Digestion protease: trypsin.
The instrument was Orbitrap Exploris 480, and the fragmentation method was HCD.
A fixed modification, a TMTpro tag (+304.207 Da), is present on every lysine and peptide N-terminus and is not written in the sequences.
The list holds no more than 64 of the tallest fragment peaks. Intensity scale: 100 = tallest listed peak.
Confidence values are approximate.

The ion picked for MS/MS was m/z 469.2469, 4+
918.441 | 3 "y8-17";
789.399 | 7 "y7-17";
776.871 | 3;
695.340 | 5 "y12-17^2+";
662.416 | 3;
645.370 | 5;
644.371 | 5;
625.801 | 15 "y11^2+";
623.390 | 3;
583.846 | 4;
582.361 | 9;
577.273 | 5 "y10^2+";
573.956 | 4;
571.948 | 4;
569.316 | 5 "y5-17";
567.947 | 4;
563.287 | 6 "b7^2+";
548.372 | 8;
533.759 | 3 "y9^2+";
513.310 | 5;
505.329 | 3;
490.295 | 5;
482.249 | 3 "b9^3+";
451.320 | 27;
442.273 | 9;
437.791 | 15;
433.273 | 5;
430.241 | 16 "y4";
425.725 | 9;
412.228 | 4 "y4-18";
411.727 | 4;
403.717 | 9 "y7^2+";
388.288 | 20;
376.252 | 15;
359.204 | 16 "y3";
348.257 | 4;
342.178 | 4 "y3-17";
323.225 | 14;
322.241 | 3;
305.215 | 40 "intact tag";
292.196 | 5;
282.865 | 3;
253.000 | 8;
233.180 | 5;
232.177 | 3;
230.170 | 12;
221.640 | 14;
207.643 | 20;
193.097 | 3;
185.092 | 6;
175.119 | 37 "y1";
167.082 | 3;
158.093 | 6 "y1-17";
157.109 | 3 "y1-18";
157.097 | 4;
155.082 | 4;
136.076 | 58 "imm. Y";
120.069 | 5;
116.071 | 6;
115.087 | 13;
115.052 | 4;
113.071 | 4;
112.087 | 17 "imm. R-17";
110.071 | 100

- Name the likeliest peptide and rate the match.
  YRPSMEGYRAPSR (confidence 99%)

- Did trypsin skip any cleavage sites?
  Cleavage did not occur after R9; the total is 1.

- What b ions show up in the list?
  b7 and b9.